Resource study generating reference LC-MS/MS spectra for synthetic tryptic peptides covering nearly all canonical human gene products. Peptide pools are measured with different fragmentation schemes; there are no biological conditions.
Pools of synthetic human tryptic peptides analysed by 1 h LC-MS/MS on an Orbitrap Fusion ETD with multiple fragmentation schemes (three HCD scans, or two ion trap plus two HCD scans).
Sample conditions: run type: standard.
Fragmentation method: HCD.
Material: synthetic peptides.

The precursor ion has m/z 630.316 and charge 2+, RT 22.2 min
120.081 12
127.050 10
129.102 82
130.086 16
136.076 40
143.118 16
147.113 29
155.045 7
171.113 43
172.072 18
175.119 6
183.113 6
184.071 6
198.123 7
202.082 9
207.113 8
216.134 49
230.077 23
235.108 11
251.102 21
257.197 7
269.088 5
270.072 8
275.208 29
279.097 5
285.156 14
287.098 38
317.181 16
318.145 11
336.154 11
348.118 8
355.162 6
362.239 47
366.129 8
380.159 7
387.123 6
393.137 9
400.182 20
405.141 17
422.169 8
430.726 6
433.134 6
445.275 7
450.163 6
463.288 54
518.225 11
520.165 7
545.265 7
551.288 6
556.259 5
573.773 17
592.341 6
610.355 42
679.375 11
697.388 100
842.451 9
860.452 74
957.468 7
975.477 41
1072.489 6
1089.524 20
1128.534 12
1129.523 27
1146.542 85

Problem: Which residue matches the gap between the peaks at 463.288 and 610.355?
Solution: The spacing of 147.067 matches phenylalanine (F), whose residue mass is 147.068.

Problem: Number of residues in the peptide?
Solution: Its length is 11 residues.

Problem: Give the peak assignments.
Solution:
147.113 → y(1) +K
275.208 → y(2) +K
362.239 → y(3) +S
463.288 → y(4) +T
610.355 → y(5) +F
697.388 → y(6) +S
860.452 → y(7) +Y
430.726 → y(7)++
975.477 → y(8) +D
1089.524 → y(9) +N
545.265 → y(9)++
1146.542 → y(10) +G
573.773 → y(10)++
171.113 → b(2) +IG
285.156 → b(3) +N
400.182 → b(4) +D
129.102 → y(1)-H2O
130.086 → y(1)-NH3
257.197 → y(2)-H2O
445.275 → y(4)-H2O
592.341 → y(5)-H2O
679.375 → y(6)-H2O
957.468 → y(8)-H2O
1072.489 → y(9)-NH3
1128.534 → y(10)-H2O
1129.523 → y(10)-NH3
143.118 → a(2)
172.072 → internal-GN
198.123 → internal-SK-H2O
202.082 → internal-ND-CO
207.113 → internal-SF-CO
216.134 → internal-SK
230.077 → internal-ND
235.108 → internal-SF
251.102 → internal-YS
279.097 → internal-DY
287.098 → internal-GND
317.181 → internal-TSK
318.145 → internal-SFT-H2O
336.154 → internal-SFT
348.118 → internal-DYS-H2O
366.129 → internal-DYS
393.137 → internal-NDY
450.163 → internal-GNDY
120.081 → imm F
136.076 → imm Y

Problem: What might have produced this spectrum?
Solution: IGNDYSFTSKK, 99%